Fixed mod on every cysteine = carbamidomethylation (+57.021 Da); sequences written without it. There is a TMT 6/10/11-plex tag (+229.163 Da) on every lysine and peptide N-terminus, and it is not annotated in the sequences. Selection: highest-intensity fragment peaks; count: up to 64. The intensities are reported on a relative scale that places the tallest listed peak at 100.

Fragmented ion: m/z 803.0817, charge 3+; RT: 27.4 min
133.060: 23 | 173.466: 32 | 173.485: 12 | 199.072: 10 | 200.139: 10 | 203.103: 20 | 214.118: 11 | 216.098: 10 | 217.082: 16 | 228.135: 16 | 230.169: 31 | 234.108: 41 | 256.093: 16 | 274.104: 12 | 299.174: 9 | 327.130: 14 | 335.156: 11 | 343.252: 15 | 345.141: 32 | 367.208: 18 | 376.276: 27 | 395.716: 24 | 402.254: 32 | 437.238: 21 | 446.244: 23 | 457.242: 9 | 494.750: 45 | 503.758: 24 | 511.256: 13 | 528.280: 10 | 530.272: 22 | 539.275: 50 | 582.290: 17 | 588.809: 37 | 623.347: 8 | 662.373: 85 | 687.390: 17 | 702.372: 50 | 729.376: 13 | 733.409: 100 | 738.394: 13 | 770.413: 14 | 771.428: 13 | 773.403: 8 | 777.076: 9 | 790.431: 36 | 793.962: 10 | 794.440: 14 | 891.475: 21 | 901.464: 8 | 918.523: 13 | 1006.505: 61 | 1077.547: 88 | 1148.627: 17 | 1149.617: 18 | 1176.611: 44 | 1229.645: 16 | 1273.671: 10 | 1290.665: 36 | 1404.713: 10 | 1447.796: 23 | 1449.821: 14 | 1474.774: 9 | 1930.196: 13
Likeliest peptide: ATPYAGTDAVNIAAANSLAATTN
Assignment confidence: 99%
Could also be: -
Modified residues: only the fixed ones
Molecular formula: C100[13C]4H168N27[15N]O37
Theoretical neutral mass: 2406.2230 Da
Error: +0.1 ppm
Share of listed intensity explained: 51%
Backbone bonds with an ion: 13 of 22
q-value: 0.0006
Neutral mass: 2406.223 Da
Order not shown by the fragments: A1-T2, P3-Y4, I12-A13, A14-A20
Fragment assignments:
133.060: y1
200.139: int NI-CO
203.103: int TT
214.118: int VN
216.098: y2-H2O
217.082: y2-NH3
228.135: int NI
230.169: tag ion
234.108: y2
256.093: int GTD-H2O
274.104: int GTD
299.174: int NIA
335.156: y3
345.141: int AGTD
402.254: b2
662.373: b4
733.409: b5
790.431: b6
891.475: b7
1006.505: b8
1077.547: b9
1176.611: b10
1290.665: b11
1474.774: b13

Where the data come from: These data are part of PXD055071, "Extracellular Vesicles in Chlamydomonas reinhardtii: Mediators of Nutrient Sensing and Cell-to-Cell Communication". The sample was obtained from Chlamydomonas reinhardtii. Experimental condition: material: extracellular vesicles from culture medium. Protein cleavage by trypsin. MS/MS on Orbitrap Fusion, fragmentation by HCD.